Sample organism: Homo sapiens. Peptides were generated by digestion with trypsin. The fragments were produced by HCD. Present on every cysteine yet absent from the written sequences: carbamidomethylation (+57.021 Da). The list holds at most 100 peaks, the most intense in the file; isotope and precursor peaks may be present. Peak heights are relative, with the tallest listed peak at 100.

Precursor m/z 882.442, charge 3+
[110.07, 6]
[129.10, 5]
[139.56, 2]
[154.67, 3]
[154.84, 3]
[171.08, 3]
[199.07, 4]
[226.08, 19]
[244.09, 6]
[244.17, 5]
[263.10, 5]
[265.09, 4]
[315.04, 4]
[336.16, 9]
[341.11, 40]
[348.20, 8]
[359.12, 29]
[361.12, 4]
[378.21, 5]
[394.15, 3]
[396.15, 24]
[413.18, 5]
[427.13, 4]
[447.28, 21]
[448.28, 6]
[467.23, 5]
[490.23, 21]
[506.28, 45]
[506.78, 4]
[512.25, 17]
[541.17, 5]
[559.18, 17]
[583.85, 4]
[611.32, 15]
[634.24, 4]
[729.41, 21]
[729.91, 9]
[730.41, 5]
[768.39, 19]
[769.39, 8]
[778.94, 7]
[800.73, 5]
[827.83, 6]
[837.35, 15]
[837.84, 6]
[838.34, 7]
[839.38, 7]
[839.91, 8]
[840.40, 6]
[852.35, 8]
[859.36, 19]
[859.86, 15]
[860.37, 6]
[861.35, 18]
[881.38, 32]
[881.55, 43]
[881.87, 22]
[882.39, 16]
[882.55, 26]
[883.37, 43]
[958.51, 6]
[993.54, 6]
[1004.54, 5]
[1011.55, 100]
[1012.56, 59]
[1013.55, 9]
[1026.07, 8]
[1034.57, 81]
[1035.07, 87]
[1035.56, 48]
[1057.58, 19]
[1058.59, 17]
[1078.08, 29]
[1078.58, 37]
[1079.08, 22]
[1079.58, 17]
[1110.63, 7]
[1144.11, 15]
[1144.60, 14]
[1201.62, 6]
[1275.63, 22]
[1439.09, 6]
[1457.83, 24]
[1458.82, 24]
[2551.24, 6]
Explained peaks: 244.17 [y(2) +PK] | 1011.55 [y(9)] | 506.28 [y(9)^2+] | 1110.63 [y(10) +V] | 1457.83 [y(13) +PIH] | 729.41 [y(13)^2+] | 778.94 [y(14)^2+ +V] | 1034.57 [y(19)^2+] | 1078.08 [y(20)^2+ +S] | 244.09 [b(2) +EN] | 359.12 [b(3) +D] | 129.10 [y(1)-18] | 993.54 [y(9)-18] | 226.08 [b(2)-18] | 341.11 [b(3)-18] | 559.18 [b(5)-18] | 348.20 [PIH internal] | 361.12 [NDM internal] | 413.18 [PSNN internal] | 447.28 [VPIH internal] | 512.25 [PSNNV internal] | 611.32 [PSNNVV internal] | 110.07 [H immonium] | 448.28 [VPIH internal M+1] | 506.78 [y(9)^2+ M+1] | 729.91 [y(13)^2+ M+1] | 730.41 [y(13)^2+ M+2] | 1012.56 [y(9) M+1] | 1013.55 [y(9) M+2] | 1035.07 [y(19)^2+ M+1] | 1035.56 [y(19)^2+ M+2] | 1078.58 [y(20)^2+ M+1] | 1079.08 [y(20)^2+ M+2] | 1079.58 [y(20)^2+ M+3] | 1458.82 [y(13) M+1]
Ranking:
1. ENDMSPSNNVVPIHVPPTTENKPK at M+1 | 90%
Modified residues: none
Molecular formula: C113H182N32O39S
Matched intensity: 60%
Source protein: Ras-related protein Rab-11A (RAB11A, P62491)
Position in protein: 186-209
Organism: Homo sapiens
Precursor neutral mass: 2644.304 Da (M+1 peak)